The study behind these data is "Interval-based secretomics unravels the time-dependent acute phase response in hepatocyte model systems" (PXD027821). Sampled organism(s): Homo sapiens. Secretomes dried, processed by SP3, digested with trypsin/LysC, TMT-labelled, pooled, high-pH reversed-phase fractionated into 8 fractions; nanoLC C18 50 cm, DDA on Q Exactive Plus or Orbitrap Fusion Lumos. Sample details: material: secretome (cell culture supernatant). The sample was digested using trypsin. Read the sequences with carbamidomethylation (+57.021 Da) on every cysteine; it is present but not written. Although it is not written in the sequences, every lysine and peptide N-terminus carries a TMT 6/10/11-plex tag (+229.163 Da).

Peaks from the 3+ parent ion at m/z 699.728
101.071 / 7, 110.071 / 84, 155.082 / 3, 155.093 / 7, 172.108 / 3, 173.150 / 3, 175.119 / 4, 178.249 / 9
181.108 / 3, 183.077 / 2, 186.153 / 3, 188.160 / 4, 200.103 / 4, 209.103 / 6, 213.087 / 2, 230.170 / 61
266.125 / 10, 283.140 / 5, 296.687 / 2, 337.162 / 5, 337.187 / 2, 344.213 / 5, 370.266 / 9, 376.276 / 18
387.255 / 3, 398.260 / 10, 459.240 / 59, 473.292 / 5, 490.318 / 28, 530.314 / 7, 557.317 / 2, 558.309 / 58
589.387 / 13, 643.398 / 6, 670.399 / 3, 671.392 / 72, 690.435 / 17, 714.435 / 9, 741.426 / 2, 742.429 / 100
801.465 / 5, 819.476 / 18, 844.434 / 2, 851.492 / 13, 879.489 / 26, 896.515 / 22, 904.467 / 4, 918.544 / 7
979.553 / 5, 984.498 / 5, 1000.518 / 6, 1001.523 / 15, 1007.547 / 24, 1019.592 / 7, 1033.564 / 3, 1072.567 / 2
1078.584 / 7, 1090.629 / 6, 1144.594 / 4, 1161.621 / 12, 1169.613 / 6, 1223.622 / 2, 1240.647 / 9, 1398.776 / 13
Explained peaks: y1 (376.276), y2 (490.318), y3 (589.387), y4 (690.435), y5 (819.476), y6 (918.544), y7 (1019.592), y8 (1090.629), b1 (344.213), b2 (459.240), b3 (558.309), b4 (671.392), b5 (742.429), b6 (879.489), b7 (1007.547), b8 (1078.584), y2-NH3 (473.292), y5-H2O (801.465), b9-H2O (1161.621), a3 (530.314), a4 (643.398), a5 (714.435), a6 (851.492), a7 (979.553), int QA-CO (172.108), int AH-CO (181.108), int QA (200.103), int AH (209.103), int HQ (266.125), int AHQ (337.162), Imm-Q (101.071), Imm-H (110.071), whole tag (230.170)
Likeliest peptide: NDVLAHQATVETVNK
Match confidence: very high, 99%
Competing matches: none found
PTMs: only the fixed ones
Intensity explained: 80%
Cleavages seen: 14 of 14
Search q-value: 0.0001
Taxon: Homo sapiens
Measured neutral mass: 2096.162 Da
Residues the ladder does not order: none